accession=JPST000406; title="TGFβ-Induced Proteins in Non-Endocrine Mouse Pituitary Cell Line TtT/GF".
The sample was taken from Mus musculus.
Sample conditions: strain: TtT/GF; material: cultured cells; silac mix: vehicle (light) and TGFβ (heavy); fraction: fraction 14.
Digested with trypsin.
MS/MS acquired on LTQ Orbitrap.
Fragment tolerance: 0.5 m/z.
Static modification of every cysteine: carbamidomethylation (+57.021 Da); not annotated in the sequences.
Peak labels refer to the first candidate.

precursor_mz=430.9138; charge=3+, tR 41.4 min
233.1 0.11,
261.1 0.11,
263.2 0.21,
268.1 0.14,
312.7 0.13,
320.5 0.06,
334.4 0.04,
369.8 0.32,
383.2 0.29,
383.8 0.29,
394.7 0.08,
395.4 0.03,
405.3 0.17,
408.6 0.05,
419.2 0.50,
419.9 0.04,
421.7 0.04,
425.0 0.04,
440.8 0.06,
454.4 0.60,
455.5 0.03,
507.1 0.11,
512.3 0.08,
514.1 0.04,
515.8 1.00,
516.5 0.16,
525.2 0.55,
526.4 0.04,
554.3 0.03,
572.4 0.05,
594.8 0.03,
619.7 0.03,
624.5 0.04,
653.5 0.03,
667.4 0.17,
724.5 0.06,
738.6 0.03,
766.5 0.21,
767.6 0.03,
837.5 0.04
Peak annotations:
ion	m/z
y2+ +SR(+6.02)	268.1
y3+ +D	383.2
y5+ +AA	525.2
y5++	263.2
y6++ +V	312.7
y10++	515.8
y11++ +L	572.4
b2+ +FL	261.1
b5+ +HGV	554.3
b6+ +I	667.4
b6++	334.4
b7+ +V	766.5
b7++	383.8
b8+ +A	837.5
b10++ +AD	512.3
a2+	233.1
b8++ or y8++	419.2
b9++ or y4+	454.4
y5+ M+1	526.4
b7+ M+1	767.6
Peptide: FLHGVIVAADSR(+6.02)
Probability correct: 0.99
Modified residues: a heavy SILAC label on R12 | Formula: C52[13C]6H93N17O16 | Calculated mass: 1289.7187 Da | Precursor error: +0.6 ppm | Protein match: Proteasome subunit beta type-5 (Psmb5, O55234) | Protein positions: 67-78 | Species: Mus musculus | Observed mass: 1289.720 Da | Residues whose order the peaks leave open: H3-V5, S11-R12